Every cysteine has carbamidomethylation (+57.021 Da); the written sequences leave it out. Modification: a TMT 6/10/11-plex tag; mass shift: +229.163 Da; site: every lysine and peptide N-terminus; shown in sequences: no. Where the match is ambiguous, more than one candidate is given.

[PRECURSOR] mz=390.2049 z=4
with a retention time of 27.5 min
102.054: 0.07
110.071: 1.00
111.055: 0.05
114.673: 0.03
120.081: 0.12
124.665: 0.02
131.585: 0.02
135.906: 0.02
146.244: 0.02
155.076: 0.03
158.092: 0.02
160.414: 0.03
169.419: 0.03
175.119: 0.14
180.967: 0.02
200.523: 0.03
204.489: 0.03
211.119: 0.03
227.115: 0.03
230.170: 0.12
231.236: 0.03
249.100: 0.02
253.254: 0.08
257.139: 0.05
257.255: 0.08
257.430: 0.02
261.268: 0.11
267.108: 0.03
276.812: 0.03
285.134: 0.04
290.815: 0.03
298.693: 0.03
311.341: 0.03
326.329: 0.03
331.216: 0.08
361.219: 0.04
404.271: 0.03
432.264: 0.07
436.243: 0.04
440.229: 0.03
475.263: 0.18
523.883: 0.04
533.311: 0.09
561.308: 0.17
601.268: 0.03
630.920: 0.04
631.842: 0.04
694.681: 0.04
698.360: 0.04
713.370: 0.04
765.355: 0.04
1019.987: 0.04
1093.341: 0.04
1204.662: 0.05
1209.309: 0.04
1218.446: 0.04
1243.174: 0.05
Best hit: TTEHFTHNSVR
Match confidence: near certain, 99%
PTMs: only the fixed ones; Precursor mass error: +0.4 ppm; Intensity explained: 62%; Bonds covered: 8 of 10; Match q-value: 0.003; Source protein: Serine/threonine-protein phosphatase (MGAL_10B038442, A0A8B6EP96); Measured neutral mass: 1556.790 Da
Peaks accounted for: y1 +R (175.12), y3 +SV (361.22), y4 +N (475.26), y6 +TH (713.37), b1 +T (331.22), b2 +T (432.26), b3 +E (561.31), b4 +H (698.36), y1-NH3 (158.09), a2 (404.27), a3 (533.31), internal EH-H2O (249.10), internal HF-CO (257.14), internal EH (267.11), internal HF (285.13), E immonium (102.05), H immonium (110.07), F immonium (120.08), intact tag (230.17)

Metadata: Source organism: Mytilus galloprovincialis. Experimental condition: run type: fraction series; material: hemocytes; tmt mix: 5 control and 5 Vibrio splendidus infected pools; fraction: high pH fraction 4. The protease used was trypsin. The spectra were recorded on LTQ Orbitrap Elite.